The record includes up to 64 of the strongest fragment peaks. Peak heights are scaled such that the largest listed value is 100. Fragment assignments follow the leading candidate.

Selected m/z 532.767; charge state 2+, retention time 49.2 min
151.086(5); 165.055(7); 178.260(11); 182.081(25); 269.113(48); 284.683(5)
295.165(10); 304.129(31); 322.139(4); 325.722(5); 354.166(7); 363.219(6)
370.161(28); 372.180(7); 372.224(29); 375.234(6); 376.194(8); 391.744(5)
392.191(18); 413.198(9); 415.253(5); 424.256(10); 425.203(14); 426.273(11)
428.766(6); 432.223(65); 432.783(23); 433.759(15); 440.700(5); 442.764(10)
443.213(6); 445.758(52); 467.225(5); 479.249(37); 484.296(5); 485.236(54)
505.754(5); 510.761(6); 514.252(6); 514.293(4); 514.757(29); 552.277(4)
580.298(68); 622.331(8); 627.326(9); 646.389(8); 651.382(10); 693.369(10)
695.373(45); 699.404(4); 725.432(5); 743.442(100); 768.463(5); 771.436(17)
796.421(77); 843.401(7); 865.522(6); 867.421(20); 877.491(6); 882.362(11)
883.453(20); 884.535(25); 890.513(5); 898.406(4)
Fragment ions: y1 = 182.081, y2 = 269.113, y3 = 370.161, y5 = 580.298, b4 = 485.236, b6 = 695.373, b7 = 796.421, b8 = 883.453, b4-H2O = 467.225
Possible identities: {"QEVQPITSY": 0.99}
Modifications: none
Formula: C47H73N11O17
Intensity explained: 33%
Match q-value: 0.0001
Neutral mass: 1063.519 Da
Probably mixed in: SSFPGTIISR [z=2] - b3 = 322.139, y3 = 375.234, y6 = 646.389, y7 = 743.442, y8 = 890.513

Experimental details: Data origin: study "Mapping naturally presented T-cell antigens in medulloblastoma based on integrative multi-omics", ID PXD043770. Sampled organism(s): Homo sapiens. The sample: material: brain tumor tissue; clinical group: medulloblastoma; extract: HLA class I immunoprecipitation (W6/32). Undigested sample; no protease applied. Acquisition: CID on Orbitrap Fusion Lumos.